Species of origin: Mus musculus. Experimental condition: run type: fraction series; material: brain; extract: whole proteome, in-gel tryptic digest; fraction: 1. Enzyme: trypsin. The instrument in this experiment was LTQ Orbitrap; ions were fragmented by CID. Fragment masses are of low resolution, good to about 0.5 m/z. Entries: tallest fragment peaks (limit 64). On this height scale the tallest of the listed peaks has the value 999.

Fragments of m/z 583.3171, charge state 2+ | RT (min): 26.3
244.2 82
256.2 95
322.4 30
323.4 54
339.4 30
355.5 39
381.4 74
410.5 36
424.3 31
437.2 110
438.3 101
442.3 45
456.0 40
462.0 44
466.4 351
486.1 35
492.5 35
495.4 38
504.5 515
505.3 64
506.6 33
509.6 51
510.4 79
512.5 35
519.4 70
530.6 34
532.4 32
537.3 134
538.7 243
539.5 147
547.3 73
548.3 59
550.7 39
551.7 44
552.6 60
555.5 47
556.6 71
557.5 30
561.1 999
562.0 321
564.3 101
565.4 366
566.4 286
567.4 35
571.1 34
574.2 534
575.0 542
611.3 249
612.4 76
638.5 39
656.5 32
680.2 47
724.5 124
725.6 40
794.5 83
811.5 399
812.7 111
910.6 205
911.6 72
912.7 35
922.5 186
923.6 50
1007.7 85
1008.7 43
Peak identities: 244.2 y2 +PK, 381.4 y3 +H, 510.4 y4 +E, 611.3 y5 +T, 724.5 y6 +I, 811.5 y7 +S, 910.6 y8 +V, 1007.7 y9 +P, 504.5 y9²⁺, 256.2 b2 +[+57.0215]-TP, 442.3 b4 +VS, 555.5 b5 +I, 656.5 b6 +T, 922.5 b8 +EH, 794.5 y7-NH3, 424.3 b4-H2O, 638.5 b6-H2O, 574.2 prec-H2O²⁺, 612.4 y5+i, 725.6 y6+i, 812.7 y7+i, 911.6 y8+i, 923.6 b8+i, 1008.7 y9+i
Proposed sequence: [+57.0215]-TPVSITEHPK
Estimated probability: 80%
Other candidates: something unlisted, probability 20%
Neutral mass: 1164.620 Da